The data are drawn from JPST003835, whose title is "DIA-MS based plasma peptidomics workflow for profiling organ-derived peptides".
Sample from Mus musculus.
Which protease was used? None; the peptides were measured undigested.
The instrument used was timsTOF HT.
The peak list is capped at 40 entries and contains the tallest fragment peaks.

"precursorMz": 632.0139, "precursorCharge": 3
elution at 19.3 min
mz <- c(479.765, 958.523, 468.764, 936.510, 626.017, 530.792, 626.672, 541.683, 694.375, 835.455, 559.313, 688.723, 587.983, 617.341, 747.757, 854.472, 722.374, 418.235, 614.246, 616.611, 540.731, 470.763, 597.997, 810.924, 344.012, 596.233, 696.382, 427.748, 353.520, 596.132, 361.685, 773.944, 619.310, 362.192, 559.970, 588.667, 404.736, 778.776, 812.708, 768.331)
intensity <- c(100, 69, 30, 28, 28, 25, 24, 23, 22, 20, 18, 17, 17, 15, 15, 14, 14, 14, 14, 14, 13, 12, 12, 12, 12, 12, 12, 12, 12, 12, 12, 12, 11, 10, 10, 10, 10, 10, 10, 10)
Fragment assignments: y8 at 958.523, y8 2+ at 479.765, b6 at 722.374, b6 2+ at 361.685, b7 at 835.455, b7 2+ at 418.235, b8 at 936.510, b8 2+ at 468.764, y8-H2O 2+ at 470.763, a6 at 694.375, p-H2O 3+ at 626.017
First choice: (ac)-AHRFPALTPEQKKELS, probability 60%; else something else, probability 40%